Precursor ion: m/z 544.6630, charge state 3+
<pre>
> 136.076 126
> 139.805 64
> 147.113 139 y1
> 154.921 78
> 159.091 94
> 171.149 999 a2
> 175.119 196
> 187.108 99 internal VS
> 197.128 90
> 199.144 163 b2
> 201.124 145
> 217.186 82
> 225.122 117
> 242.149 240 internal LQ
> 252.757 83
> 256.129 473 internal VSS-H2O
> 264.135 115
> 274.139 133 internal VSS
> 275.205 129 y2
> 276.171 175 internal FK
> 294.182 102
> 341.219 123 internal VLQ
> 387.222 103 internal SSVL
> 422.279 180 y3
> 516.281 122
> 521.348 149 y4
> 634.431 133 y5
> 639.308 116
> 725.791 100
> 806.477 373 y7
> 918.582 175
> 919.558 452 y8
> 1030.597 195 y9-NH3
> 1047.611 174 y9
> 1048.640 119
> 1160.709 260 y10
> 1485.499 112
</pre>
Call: VVSSVLQLGN[+0.9840]IVFKK
Posterior probability: 98%
Modified residues: deamidation on N10
Formula: C76H130N18O21
Calculated mass: 1630.9658 Da
Explained intensity: 70%
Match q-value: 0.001

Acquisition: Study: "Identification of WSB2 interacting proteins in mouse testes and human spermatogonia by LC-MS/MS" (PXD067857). Species listed for the study: Homo sapiens and Mus musculus. The study identifies proteins interacting with WSB2 in mouse testes and in a human spermatogonia cell line. Lysates were immunoprecipitated with an anti-WSB2 antibody or control IgG and the co-precipitated proteins identified by label-free LC-MS/MS. Sample conditions: material: testis lysate; treatment: anti-WSB2 pull-down. Protein digestion was performed with trypsin. The mass spectrometer used for acquisition was Orbitrap Fusion Lumos. Multiply charged fragments may be listed at their singly charged m/z, since the data were charge-deconvoluted.